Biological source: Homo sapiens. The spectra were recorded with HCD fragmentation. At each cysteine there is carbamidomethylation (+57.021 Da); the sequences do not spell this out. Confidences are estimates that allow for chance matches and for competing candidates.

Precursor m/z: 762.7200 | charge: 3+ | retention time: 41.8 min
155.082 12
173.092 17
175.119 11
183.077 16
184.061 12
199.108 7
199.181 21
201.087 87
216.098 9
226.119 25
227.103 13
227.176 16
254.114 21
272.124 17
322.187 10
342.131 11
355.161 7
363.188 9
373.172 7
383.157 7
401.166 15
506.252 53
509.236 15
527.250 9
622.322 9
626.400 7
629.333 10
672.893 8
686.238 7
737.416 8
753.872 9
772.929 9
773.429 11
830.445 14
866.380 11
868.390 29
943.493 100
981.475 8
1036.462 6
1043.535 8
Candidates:
* EAAEPEDAELTFGSGRPQLLR | 90%
Molecular formula: C98H156N28O35 | Calculated mass: 2285.1288 Da | Error: +4.1 ppm | Bond coverage: 9 of 20 | Source protein: KN motif and ankyrin repeat domain-containing protein 4 (KANK4, Q5T7N3) | Organism: Homo sapiens | Stretches of unproven order: E1-A2, P5-E6, L10-R16, P17-L20
Labelled peaks:
155.082 12 unknown
173.092 17 a2
175.119 11 y1
183.077 16 b2-H2O
184.061 12 unknown
199.108 7 EP-CO internal
199.181 21 LL-CO internal
201.087 87 b2
216.098 9 unknown
226.119 25 PQ internal
227.103 13 EP internal
227.176 16 LL internal
254.114 21 b3-H2O
272.124 17 b3
322.187 10 unknown
342.131 11 PED internal
355.161 7 unknown
363.188 9 unknown
373.172 7 a4
383.157 7 b4-H2O
401.166 15 b4
506.252 53 unknown
509.236 15 unknown
527.250 9 unknown
622.322 9 unknown
626.400 7 y5
629.333 10 unknown
672.893 8 y12(2+)
686.238 7 unknown
737.416 8 y13(2+)
753.872 9 unknown
772.929 9 y14(2+)
773.429 11 y14(2+) M+1
830.445 14 y15(2+)
866.380 11 unknown
868.390 29 unknown
943.493 100 y17(2+)
981.475 8 unknown
1036.462 6 unknown
1043.535 8 y19(2+)